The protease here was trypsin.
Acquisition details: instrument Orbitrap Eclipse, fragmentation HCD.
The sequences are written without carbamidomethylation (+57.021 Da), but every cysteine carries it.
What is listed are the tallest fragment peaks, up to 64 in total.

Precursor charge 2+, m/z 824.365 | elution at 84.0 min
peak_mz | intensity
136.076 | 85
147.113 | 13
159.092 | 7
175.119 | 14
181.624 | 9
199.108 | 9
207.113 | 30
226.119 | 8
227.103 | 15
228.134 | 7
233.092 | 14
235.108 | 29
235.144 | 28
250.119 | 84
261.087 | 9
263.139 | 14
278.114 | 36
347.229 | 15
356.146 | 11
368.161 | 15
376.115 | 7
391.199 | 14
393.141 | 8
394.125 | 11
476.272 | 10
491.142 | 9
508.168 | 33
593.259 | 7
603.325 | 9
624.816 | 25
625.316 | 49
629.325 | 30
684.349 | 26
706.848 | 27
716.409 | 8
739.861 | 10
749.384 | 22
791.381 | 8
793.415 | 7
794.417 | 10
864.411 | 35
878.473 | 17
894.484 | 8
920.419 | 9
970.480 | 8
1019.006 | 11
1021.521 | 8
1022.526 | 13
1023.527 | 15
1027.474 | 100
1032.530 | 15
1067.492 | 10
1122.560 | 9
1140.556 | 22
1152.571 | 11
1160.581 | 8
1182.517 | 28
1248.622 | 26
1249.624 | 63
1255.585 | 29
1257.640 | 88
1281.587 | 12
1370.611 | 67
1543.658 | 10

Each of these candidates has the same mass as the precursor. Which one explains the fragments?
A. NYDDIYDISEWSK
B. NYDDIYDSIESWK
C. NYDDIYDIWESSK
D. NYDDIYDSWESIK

D fits best. Count the b and y ions that match: 10 for A, 10 for B, 10 for C and 12 for D.

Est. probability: 99%
Annotation: 147.113 is y1, 347.229 is y3, 476.272 is y4, 749.384 is y6, 864.411 is y7, 1027.474 is y8, 1140.556 is y9, 1255.585 is y10, 1370.611 is y11, 278.114 is b2, 393.141 is b3, 508.168 is b4, 261.087 is b2-NH3, 376.115 is b3-NH3, 491.142 is b4-NH3, 250.119 is a2, 394.125 is int. YDD, 136.076 is imm. Y, 159.092 is imm. W
Another precursor seems to contribute: YVQPQGCVLEWIR (2+), giving 175.119 is y1, 263.139 is b2, 391.199 is b3, 603.325 is y4, 716.409 is y5, 1032.530 is y8, 1257.640 is y10